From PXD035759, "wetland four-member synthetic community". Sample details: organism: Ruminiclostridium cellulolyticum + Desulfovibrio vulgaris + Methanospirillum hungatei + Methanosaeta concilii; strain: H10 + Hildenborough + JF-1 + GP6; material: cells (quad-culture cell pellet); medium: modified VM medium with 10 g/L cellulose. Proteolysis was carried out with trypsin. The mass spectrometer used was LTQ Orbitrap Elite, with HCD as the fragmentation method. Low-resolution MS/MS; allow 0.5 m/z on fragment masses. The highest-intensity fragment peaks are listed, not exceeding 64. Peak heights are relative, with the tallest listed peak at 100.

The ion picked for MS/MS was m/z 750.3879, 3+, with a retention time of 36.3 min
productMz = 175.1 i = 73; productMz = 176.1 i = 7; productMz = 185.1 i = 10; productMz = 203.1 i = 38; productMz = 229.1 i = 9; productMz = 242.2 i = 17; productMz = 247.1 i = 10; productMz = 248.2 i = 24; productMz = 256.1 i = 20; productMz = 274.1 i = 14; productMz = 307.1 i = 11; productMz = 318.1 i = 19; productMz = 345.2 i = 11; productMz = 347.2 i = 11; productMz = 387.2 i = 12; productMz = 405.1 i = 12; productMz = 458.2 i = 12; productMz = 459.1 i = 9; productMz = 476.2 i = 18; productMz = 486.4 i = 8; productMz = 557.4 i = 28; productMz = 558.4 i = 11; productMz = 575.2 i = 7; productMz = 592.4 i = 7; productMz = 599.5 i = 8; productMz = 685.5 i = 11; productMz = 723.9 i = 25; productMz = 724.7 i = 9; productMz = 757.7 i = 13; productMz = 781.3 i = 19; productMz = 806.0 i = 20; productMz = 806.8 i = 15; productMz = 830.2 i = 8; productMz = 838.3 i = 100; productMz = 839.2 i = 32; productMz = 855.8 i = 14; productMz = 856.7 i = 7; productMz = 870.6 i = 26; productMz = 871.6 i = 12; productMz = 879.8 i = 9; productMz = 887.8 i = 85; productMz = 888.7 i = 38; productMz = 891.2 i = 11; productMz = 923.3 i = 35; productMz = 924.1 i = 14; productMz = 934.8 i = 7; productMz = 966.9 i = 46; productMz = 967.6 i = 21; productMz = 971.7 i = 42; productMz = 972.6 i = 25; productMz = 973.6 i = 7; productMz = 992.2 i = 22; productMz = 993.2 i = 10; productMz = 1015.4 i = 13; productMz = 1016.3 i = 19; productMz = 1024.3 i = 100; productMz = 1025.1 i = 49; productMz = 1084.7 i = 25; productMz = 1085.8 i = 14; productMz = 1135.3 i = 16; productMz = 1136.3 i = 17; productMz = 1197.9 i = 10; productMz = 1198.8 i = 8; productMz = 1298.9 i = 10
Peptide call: AMDSAVNDM(ox)TLITGQKPIVTK, probability 99%
Mods: oxidation on M9 | Molecular formula: C95H165N25O33S2 | Matched intensity: 65% | Cleavages seen: 16 of 20 | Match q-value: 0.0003 | From protein: Large ribosomal subunit protein uL5 (rplE, B8I7Z1)
Identified fragments: 175.1 [a2], 185.1 [b2-18], 203.1 [b2], 248.2 [y2], 318.1 [b3], 347.2 [y3], 387.2 [b4-18], 405.1 [b4], 458.2 [b5-18], 476.2 [b5], 486.4 [y9^2+], 557.4 [y5], 558.4 [y5 isotope], 575.2 [b6], 592.4 [y16^3+], 599.5 [y11^2+], 685.5 [y6], 723.9 [y13^2+], 781.3 [y14^2+], 838.3 [y15^2+], 870.6 [y8], 871.6 [y8 isotope], 887.8 [y16^2+], 923.3 [y17^2+], 966.9 [y18^2+], 971.7 [y9], 972.6 [y9 isotope], 1024.3 [y19^2+], 1084.7 [y10], 1085.8 [y10 isotope], 1197.9 [y11], 1198.8 [y11 isotope], 1298.9 [y12]